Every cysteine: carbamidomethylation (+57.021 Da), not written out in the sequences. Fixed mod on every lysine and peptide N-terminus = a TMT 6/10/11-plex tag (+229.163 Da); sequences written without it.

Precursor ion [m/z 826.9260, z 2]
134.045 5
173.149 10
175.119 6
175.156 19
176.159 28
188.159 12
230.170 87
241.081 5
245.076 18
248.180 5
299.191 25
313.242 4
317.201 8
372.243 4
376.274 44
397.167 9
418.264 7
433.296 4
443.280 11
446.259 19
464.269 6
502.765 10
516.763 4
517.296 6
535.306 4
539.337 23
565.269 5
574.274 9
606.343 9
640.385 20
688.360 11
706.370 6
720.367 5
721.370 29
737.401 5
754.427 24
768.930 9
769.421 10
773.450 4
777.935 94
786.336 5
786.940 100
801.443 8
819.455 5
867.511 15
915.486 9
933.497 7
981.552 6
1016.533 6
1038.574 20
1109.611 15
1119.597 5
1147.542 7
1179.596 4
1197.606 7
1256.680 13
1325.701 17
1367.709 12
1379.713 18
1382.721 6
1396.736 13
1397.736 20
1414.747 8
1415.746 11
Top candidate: S(+79.97)FAGNLNTYK (99%)
Molecular formula: C66[13C]8H116N15[15N]2O23P
Theoretical neutral mass: 1651.8377 Da
Error: -0.1 ppm
Cleavages seen: 9 of 9
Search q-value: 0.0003
From protein: ATP-dependent 6-phosphofructokinase, platelet type (PFKP, Q01813)
Residues: 386-395
Order taken from the database: none
Ion assignments:
mz,ion
376.274,y1
539.337,y2
640.385,y3
754.427,y4
867.511,y5
981.552,y6
1038.574,y7
1109.611,y8
1256.680,y9
397.167,b1
786.336,b5
737.401,y4-NH3
446.259,b2-H3PO4
517.296,b3-H3PO4
688.360,b5-H3PO4
801.443,b6-H3PO4
915.486,b7-H3PO4
1016.533,b8-H3PO4
1179.596,b9-H3PO4
777.935,parent-H3PO4(2+)
230.170,whole tag

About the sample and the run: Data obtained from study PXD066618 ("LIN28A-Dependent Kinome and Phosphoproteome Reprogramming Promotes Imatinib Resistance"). The sample material stems from Homo sapiens. Conditions of this sample: material: cells; medium: IMDM with GlutaMAX and 10% fetal bovine serum; extract: pSer/pThr phosphopeptides (Ti4+-IMAC). The protease used was trypsin. The instrument was Q Exactive Plus, and the fragmentation method was HCD.